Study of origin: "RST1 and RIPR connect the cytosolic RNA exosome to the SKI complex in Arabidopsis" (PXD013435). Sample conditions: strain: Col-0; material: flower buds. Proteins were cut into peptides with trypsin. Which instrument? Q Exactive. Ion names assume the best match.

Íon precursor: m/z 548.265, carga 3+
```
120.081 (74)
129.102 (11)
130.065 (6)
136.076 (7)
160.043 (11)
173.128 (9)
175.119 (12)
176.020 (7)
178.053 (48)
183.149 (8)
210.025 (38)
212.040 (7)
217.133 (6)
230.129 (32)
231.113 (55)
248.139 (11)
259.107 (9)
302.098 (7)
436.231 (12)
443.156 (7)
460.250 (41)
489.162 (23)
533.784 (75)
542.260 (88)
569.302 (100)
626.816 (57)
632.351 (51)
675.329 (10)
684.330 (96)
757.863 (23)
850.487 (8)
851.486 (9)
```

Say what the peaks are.
175.119 -> y1 +R | 436.231 -> y4 +FGG | 632.351 -> y6 +PV | 460.250 -> y8^2+ +MR | 533.784 -> y9^2+ +F | 569.302 -> y10^2+ +A | 626.816 -> y11^2+ +D | 684.330 -> y12^2+ +D | 757.863 -> y13^2+ +F | 675.329 -> y12-18^2+ | 259.107 -> b2-17 | 489.162 -> b4-17 | 248.139 -> a2 | 542.260 -> p-18^3+ | 302.098 -> int(DDA) | 120.081 -> immonium F

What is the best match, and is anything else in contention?
QFDDAFMRPVFGGR
Chance of being right: 99%

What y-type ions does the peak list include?
y1, y4, y6, y8, y9, y10, y11, y12 and y13.

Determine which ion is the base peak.
mz=569.302; ion=y10^2+; description=the last 10 residues (AFMRPVFGGR), charge 2+

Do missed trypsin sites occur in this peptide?
Zero.

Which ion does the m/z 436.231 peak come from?
m/z 436.231: y4, the last 4 residues (FGGR), charge 1+.